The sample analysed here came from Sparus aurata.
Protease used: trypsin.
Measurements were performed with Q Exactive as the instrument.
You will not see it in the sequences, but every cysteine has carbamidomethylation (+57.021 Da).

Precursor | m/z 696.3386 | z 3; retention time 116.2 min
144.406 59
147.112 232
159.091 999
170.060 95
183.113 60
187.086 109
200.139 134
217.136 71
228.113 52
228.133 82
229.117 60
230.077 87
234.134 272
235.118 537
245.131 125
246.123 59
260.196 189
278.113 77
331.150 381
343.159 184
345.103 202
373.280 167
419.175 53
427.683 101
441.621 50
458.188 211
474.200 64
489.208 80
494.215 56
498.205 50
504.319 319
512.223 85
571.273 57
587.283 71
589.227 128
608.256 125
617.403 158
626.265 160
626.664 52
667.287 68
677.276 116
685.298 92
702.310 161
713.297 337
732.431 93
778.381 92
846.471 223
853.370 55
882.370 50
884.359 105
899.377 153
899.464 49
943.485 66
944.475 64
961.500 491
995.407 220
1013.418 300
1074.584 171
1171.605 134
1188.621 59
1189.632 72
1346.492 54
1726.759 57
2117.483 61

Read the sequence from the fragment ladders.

Neutral precursor mass: 2085.994 Da, from m/z 696.3386 at charge 3+.

y ladder (C-terminus first), start = water + proton (19.018):
y1 147.112: +128.094 = K
y2 260.196: +113.084 = L/I
y3 373.280: +113.084 = L/I
y4 504.319: +131.039 = M
y5 617.403: +113.084 = L/I
y6 732.431: +115.028 = D
y7 846.471: +114.040 = N
y8 961.500: +115.029 = D
y9 1074.584: +113.084 = L/I
y10 1188.621: +114.037 = N
Interval from the last y ion to the full peptide (MH+): 898.38 = a gap, left open

b ladder, read from the N-terminal end, beginning with a proton (1.007):
b2 235.118: +234.111 = possibly A + Y, or F + S, or H + P (order not shown)
b4 512.223: +277.105 = possibly N + Y (order not shown)
b5 626.265: +114.042 = N
b6 713.297: +87.032 = S
b7 899.377: +186.080 = W
b8 1013.418: +114.041 = N

Reading, N- to C-terminus: [234.111 Da][277.105 Da]NSWNLDNDLMLLK (unresolved stretches are given as masses). Mass does not tell L from I, so L stands for either.

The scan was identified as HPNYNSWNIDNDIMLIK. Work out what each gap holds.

- HP: calculated 234.112, observed 234.111
- NY: calculated 277.106, observed 277.105
Calculated mass 2085.994 Da; observed 2085.994 Da.

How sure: very strong, 99%
Annotated peaks: y1 at 147.112, y2 at 260.196, y3 at 373.280, y4 at 504.319, y5 at 617.403, y6 at 732.431, y7 at 846.471, y8 at 961.500, y9 at 1074.584, y10 at 1188.621, b2 at 235.118, b4 at 512.223, b5 at 626.265, b6 at 713.297, b7 at 899.377, b8 at 1013.418, y8-H2O at 943.485, y8-NH3 at 944.475, y10-NH3 at 1171.605, b3-H2O at 331.150, b4-H2O at 494.215, b5-H2O at 608.256, b8-H2O at 995.407, b8-H2O(2+) at 498.205, a6 at 685.298, int NI-CO at 200.139, int IM-CO at 217.136, int NI at 228.133, int ID at 229.117, int DN at 230.077, int IM at 245.131, int NY at 278.113, int NID at 343.159, int DND at 345.103, int IDND at 458.188, int NDIM at 474.200, int PNYN at 489.208, immonium W at 159.091, y10 M+1 at 1189.632